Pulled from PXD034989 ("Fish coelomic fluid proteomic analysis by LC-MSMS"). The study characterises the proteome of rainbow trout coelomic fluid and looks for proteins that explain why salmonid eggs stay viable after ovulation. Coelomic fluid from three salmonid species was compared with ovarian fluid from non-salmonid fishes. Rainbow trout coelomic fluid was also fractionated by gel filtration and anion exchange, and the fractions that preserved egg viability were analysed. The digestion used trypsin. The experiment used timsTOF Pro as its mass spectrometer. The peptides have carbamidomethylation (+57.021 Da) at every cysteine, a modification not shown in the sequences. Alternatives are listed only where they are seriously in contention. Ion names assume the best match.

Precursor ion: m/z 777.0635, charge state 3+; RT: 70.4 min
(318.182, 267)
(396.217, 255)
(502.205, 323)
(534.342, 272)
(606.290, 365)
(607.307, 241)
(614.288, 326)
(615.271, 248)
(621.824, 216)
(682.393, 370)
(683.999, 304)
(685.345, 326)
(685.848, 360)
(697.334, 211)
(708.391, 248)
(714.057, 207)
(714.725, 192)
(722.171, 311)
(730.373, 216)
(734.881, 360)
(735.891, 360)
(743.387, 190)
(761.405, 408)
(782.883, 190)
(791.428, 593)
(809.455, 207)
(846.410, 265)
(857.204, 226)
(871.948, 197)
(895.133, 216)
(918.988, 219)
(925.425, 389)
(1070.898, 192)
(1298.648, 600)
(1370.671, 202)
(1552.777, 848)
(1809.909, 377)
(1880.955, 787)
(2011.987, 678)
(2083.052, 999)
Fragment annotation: 318.182 b3; 606.290 y5; 685.345 y12^2+; 685.848 y12^2+ isotope; 734.881 y13^2+; 791.428 y14^2+; 1298.648 y11; 1809.909 y16; 1880.955 y17; 2011.987 y18; 2083.052 y19
Suggested sequence: VFAMANNLVAVQSQHICEAVK
Reliability: 90%
PTMs: only the fixed ones
Error: -1.4 ppm
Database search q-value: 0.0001
From protein: Complement C3-like (LOC116042833, A0A8C9WYS2)
Location: 1080-1100
Precursor neutral mass: 2328.169 Da
Order taken from the database: V1-F2, V11-I16, C17-K21